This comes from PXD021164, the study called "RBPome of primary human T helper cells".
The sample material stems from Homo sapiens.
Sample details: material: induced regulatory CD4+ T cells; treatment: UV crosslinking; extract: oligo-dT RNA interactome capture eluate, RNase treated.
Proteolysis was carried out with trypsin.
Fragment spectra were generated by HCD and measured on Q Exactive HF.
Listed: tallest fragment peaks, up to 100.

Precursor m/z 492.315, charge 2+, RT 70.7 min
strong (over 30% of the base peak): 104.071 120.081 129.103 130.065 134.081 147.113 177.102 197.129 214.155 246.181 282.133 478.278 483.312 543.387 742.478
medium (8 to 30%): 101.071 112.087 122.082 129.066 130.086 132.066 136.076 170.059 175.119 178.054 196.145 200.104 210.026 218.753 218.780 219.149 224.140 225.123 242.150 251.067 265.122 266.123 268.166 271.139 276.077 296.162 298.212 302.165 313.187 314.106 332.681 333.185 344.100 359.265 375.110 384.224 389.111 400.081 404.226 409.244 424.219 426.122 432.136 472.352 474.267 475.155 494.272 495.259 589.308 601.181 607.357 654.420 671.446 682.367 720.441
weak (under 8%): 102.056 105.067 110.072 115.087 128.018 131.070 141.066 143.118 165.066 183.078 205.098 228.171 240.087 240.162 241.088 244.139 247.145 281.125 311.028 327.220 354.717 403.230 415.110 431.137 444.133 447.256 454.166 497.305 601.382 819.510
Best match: QLAQALLVK, 99%
Bond coverage: 7 of 8 | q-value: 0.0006 | Protein's organism: Homo sapiens | Precursor neutral mass: 982.615 Da | Residues the ladder does not order: Q1-L2
Assigned peaks: y1 (147.113) | y2 (246.181) | y3 (359.265) | y4 (472.352) | y5 (543.387) | y6 (671.446) | y7 (742.478) | b2 (242.150) | b3 (313.187) | y1-18 (129.103) | y1-17 (130.086) | y2-18 (228.171) | y6-17 (654.420) | b2-18 (224.140) | b2-17 (225.123) | b3-17 (296.162) | b4-17 (424.219) | b5-18 (494.272) | b5-17 (495.259) | b6-18 (607.357) | b7-18 (720.441) | b8-18 (819.510) | a1 (101.071) | a2 (214.155) | precursor-18^2 (483.312) | internal AQA (271.139) | internal ALL (298.212) | internal LAQA (384.224)